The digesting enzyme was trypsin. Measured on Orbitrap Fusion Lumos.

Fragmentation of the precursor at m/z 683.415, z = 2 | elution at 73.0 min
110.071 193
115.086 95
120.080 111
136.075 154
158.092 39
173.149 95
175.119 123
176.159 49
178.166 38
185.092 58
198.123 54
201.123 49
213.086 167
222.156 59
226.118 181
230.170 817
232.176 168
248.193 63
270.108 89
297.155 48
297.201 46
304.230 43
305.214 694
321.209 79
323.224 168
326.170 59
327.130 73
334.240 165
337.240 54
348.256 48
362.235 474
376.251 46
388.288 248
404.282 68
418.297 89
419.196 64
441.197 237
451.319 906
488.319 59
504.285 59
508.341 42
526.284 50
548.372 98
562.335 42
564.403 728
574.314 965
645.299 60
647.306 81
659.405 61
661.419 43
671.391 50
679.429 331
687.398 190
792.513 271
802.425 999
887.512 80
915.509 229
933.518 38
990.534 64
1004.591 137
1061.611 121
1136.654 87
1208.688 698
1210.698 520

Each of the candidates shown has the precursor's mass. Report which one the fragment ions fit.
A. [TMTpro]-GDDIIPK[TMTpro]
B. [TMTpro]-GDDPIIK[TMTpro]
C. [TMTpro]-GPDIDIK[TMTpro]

Best fit: C
Compare the matched b and y ions: 5 for A, 6 for B and 10 for C.

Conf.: 0.95
Peak identities: {"451.319": "y1", "564.403": "y2", "679.429": "y3", "792.513": "y4", "1004.591": "y6", "362.235": "b1", "574.314": "b3", "687.398": "b4", "802.425": "b5", "915.509": "b6", "661.419": "y3-H2O", "334.240": "a1", "659.405": "a4", "887.512": "a6", "185.092": "int(PD-CO)", "213.086": "int(PD)", "326.170": "int(PDI)", "441.197": "int(PDID)", "305.214": "intact tag"}